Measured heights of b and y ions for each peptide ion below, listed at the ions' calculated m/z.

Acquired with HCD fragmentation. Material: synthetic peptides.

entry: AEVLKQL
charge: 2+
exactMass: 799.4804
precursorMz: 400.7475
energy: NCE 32
peaks:
  - {mz: 201.0870, int: 100, ion: "b2"}
  - {mz: 388.2554, int: 59, ion: "y3"}
  - {mz: 260.1605, int: 32, ion: "y2"}
  - {mz: 501.3395, int: 26, ion: "y4"}
  - {mz: 132.1019, int: 16, ion: "y1"}
  - {mz: 300.1554, int: 16, ion: "b3"}
  - {mz: 600.4079, int: 16, ion: "y5"}
  - {mz: 669.3930, int: 6, ion: "b6"}
  - {mz: 413.2395, int: 3, ion: "b4"}
  - {mz: 300.7076, int: 1, ion: "y5^2"}

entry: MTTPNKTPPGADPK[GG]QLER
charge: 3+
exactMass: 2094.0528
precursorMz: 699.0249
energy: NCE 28
peaks:
  - {mz: 442.7511, int: 100, ion: "y6^2"}
  - {mz: 884.4948, int: 56, ion: "y6"}
  - {mz: 661.3466, int: 51, ion: "y11^2"}
  - {mz: 881.4658, int: 43, ion: "y15^2"}
  - {mz: 1321.6859, int: 25, ion: "y11"}
  - {mz: 774.3815, int: 24, ion: "b7"}
  - {mz: 1211.5725, int: 19, ion: "b12"}
  - {mz: 931.9896, int: 17, ion: "y16^2"}
  - {mz: 233.0954, int: 13, ion: "b2"}
  - {mz: 982.5134, int: 13, ion: "y17^2"}
  - {mz: 1224.6332, int: 13, ion: "y10"}
  - {mz: 500.2645, int: 12, ion: "y7^2"}
  - {mz: 545.3042, int: 12, ion: "y4"}
  - {mz: 612.8202, int: 8, ion: "y10^2"}
  - {mz: 1127.5803, int: 8, ion: "y9"}
  - {mz: 175.1190, int: 7, ion: "y1"}
  - {mz: 417.2456, int: 7, ion: "y3"}
  - {mz: 787.4421, int: 7, ion: "y5"}
  - {mz: 999.5218, int: 7, ion: "y7"}
  - {mz: 1096.5455, int: 7, ion: "b11"}
  - {mz: 673.3338, int: 6, ion: "b6"}
  - {mz: 436.2207, int: 4, ion: "b8^2"}
  - {mz: 711.8704, int: 4, ion: "y12^2"}
  - {mz: 871.4342, int: 4, ion: "b8"}
  - {mz: 304.1616, int: 3, ion: "y2"}
  - {mz: 334.1431, int: 3, ion: "b3"}

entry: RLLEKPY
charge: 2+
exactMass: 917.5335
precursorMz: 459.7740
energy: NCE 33
peaks:
  - {mz: 640.4141, int: 100, ion: "b5"}
  - {mz: 279.1339, int: 99, ion: "y2"}
  - {mz: 512.3191, int: 31, ion: "b4"}
  - {mz: 369.2371, int: 23, ion: "b6^2"}
  - {mz: 383.2765, int: 7, ion: "b3"}
  - {mz: 182.0812, int: 6, ion: "y1"}
  - {mz: 270.1924, int: 3, ion: "b2"}
  - {mz: 407.2289, int: 3, ion: "y3"}

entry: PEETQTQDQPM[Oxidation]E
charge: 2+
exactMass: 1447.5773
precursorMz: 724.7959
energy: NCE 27
peaks:
  - {mz: 392.1486, int: 100, ion: "y3"}
  - {mz: 1057.4432, int: 15, ion: "b9"}
  - {mz: 585.2515, int: 10, ion: "b5"}
  - {mz: 295.0958, int: 8, ion: "y2"}
  - {mz: 356.1452, int: 7, ion: "b3"}
  - {mz: 929.3847, int: 7, ion: "b8"}
  - {mz: 457.1929, int: 5, ion: "b4"}
  - {mz: 686.2991, int: 5, ion: "b6"}
  - {mz: 814.3577, int: 5, ion: "b7"}
  - {mz: 227.1026, int: 3, ion: "b2"}
  - {mz: 520.2072, int: 3, ion: "y4"}
  - {mz: 864.3404, int: 3, ion: "y7"}
  - {mz: 635.2341, int: 2, ion: "y5"}
  - {mz: 763.2927, int: 2, ion: "y6"}